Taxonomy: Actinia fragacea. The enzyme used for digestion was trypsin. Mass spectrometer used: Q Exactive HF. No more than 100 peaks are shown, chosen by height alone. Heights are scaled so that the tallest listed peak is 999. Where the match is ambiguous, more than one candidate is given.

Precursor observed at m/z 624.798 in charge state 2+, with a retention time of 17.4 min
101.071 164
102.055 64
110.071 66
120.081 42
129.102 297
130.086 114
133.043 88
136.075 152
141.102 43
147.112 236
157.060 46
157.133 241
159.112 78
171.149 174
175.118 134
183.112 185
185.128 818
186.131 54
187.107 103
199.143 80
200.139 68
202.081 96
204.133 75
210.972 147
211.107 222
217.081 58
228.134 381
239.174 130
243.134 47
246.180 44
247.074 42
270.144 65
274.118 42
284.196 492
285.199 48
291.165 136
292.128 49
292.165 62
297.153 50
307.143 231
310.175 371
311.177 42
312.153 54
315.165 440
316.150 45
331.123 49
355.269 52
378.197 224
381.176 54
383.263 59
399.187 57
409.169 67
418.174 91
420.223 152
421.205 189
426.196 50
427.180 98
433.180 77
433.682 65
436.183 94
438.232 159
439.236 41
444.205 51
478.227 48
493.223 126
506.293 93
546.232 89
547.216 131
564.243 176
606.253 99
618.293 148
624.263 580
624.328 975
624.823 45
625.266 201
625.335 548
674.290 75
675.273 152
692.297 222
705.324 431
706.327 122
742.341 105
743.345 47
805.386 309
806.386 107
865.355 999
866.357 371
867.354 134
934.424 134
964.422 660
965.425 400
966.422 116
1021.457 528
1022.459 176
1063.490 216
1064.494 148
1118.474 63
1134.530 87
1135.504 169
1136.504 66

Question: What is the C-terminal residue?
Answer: K, that is, lysine.

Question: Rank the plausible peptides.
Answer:
  LNSELQQEC[+57.0215]K (confidence 99%)

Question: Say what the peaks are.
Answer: 101.07 is immonium Q | 102.06 is immonium E | 129.10 is y1-H2O | 130.09 is y1-NH3 | 133.04 is immonium C(cam) | 147.11 is y1 | 200.14 is a2 | 211.11 is b2-NH3 | 228.13 is b2 | 297.15 is b3-H2O | 307.14 is y2 | 315.17 is b3 | 331.12 is internal NSE | 418.17 is y3-H2O | 426.20 is b4-H2O | 427.18 is b4-NH3 | 436.18 is y3 | 444.21 is b4 | 546.23 is y4-H2O | 547.22 is y4-NH3 | 564.24 is y4 | 674.29 is y5-H2O | 675.27 is y5-NH3 | 692.30 is y5 | 805.39 is y6 | 806.39 is y6 isotope | 934.42 is y7 | 1021.46 is y8 | 1022.46 is y8 isotope | 1118.47 is y9-NH3 | 1135.50 is y9 | 1136.50 is y9 isotope
Probably co-isolated: IAVVC[+57.0215]SSNQNR (2+), giving 175.12 is y1 | 185.13 is b2 | 284.20 is b3 | 383.26 is b4 | 618.29 is y5 | 705.32 is y6 | 865.36 is y7 | 964.42 is y8 | 1063.49 is y9 | 1134.53 is y10